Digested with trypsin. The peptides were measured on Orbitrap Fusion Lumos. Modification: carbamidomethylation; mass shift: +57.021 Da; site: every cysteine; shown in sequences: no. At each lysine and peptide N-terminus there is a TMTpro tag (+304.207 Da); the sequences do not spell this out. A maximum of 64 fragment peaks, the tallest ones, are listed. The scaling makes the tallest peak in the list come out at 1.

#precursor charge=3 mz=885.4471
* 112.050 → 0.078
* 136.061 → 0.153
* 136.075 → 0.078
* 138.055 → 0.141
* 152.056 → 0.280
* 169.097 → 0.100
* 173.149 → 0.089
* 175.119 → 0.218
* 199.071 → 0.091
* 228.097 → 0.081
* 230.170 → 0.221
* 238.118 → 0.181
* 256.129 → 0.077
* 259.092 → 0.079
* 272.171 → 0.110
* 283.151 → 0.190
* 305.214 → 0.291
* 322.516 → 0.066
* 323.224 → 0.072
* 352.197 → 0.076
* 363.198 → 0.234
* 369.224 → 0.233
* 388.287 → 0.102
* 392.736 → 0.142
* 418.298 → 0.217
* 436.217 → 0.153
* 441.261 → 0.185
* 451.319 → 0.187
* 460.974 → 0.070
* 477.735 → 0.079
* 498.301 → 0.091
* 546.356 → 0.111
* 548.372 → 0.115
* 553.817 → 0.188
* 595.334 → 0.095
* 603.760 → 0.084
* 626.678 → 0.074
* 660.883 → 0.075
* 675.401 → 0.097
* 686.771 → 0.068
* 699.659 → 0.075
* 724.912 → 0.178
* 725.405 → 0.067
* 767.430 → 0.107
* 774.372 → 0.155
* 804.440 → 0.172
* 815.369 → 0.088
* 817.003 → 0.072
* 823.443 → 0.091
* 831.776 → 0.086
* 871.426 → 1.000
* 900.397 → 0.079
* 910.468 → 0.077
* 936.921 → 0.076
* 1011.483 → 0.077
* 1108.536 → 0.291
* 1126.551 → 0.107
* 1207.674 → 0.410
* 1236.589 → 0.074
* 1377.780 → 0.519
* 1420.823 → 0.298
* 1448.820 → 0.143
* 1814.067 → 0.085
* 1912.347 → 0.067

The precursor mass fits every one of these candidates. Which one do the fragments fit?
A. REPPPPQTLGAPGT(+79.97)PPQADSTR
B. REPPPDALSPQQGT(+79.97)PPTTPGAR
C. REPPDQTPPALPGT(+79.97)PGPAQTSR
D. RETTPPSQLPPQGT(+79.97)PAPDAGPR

A, sequence REPPPPQTLGAPGT(+79.97)PPQADSTR. Counting the matched b and y ions gives 14 for A, 3 for B, 3 for C and 2 for D.

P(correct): 99%
Peak annotations:
169.097,internal AP
175.119,y1
305.214,whole tag
363.198,y3
392.736,b4^2+
436.217,y8^2+
441.261,b5^2+
477.735,y9-98^2+
553.817,b7^2+
595.334,b8-18^2+
603.760,y11^2+
660.883,b9^2+
724.912,b11^2+
767.430,b4-17
774.372,y7
871.426,y8
1011.483,y10-98
1108.536,y11-98
1207.674,b8
1236.589,y13-98
1377.780,b10
1420.823,a11
1448.820,b11